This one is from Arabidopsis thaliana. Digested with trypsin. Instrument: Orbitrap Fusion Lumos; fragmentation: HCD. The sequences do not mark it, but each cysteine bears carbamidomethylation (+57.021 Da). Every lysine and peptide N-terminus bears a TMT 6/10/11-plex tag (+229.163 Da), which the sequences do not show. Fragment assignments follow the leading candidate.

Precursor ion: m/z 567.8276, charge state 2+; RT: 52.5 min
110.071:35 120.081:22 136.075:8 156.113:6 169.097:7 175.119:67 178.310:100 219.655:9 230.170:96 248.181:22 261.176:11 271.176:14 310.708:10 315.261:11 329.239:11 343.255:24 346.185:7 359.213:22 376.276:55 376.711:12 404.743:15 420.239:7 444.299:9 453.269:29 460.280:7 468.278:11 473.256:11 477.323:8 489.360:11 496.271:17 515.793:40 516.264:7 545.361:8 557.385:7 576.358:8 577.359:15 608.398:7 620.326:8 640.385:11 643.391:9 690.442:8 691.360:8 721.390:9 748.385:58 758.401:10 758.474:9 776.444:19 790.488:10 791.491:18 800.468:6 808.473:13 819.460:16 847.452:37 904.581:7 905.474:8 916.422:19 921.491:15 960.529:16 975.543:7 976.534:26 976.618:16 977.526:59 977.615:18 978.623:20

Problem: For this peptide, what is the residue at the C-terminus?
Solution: R, arginine.

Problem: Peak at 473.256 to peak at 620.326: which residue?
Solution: That is a gap of 147.070, so it matches phenylalanine (F) (residue mass 147.068).

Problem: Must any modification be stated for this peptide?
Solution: No modifications to list.

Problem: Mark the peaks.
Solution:
y(1)+ 175.119
y(4)+ 444.299
y(7)+ 776.444
b(1)+ 359.213
b(2)+ 473.256
b(3)+ 620.326
b(4)+ 691.360
b(5)+ 748.385
b(6)+ 847.452
b(7)+ 960.529
y(2)-NH3+ 271.176
a(6)+ 819.460
immonium F 120.081
cleaved tag 230.170

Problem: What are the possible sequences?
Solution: ENFAGVIR
How sure: 99%

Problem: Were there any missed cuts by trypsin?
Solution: Missed sites: 0.

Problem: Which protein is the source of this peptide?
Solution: Uncharacterized protein (C24_LOCUS23882, A0A5S9Y979), residues 99 to 106; it is shared, with other genes numbering 4.